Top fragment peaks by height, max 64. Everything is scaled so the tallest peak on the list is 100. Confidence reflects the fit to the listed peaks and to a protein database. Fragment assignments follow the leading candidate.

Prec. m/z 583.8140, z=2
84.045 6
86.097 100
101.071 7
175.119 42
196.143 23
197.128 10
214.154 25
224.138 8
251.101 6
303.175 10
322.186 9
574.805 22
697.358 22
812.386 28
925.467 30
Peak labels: 84.045 -> imm. Q-NH3 | 86.097 -> imm. L/I | 101.071 -> a1 | 175.119 -> y1 | 214.154 -> a2 | 224.138 -> b2-H2O | 322.186 -> y2 | 574.805 -> precursor-H2O²⁺ | 697.358 -> y5 | 812.386 -> y6 | 925.467 -> y7
Peptide candidates:
1. QLLDDFLFR (very high, 99%)
Chemical formula: C55H83N13O15
Precursor mass error: +0.2 ppm
Bond coverage: 5 of 8
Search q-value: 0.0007
Measured neutral mass: 1165.613 Da

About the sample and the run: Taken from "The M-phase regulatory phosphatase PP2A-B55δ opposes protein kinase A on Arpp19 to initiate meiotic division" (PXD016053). Material from Xenopus laevis was analysed. Enzyme: trypsin. Instrument for these spectra: Q Exactive Plus.